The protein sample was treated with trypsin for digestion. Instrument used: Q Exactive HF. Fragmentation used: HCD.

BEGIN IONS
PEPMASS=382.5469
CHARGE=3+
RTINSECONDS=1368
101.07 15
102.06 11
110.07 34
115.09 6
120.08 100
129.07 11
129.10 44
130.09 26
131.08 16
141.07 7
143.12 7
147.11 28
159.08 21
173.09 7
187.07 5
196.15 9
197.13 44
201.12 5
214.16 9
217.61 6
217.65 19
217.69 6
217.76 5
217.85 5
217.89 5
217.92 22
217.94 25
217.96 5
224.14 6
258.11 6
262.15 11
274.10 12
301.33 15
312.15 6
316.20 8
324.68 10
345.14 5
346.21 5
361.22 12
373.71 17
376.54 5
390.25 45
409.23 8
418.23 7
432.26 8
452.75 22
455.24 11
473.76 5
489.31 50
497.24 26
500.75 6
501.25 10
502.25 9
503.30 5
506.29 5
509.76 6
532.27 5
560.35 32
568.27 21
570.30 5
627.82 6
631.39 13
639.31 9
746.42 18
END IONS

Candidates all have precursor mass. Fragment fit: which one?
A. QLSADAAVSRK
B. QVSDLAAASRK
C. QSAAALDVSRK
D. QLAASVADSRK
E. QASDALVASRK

A

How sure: confident, 99%
Fragment matches:
489.31	y4
390.25	y3
129.10	y1-H2O
560.35	y5
147.11	y1
130.09	y1-NH3
497.24	b5-H2O
452.75	y9^2+
568.27	b6-H2O
746.42	y7
373.71	y7^2+
101.07	a1
631.39	y6
274.10	SAD internal
639.31	b7-H2O
214.16	a2
409.23	y8^2+
316.20	y6^2+
312.15	b3-NH3
258.11	ADA internal
224.14	b2-H2O
345.14	SADA internal
376.54	precursor-H2O^3+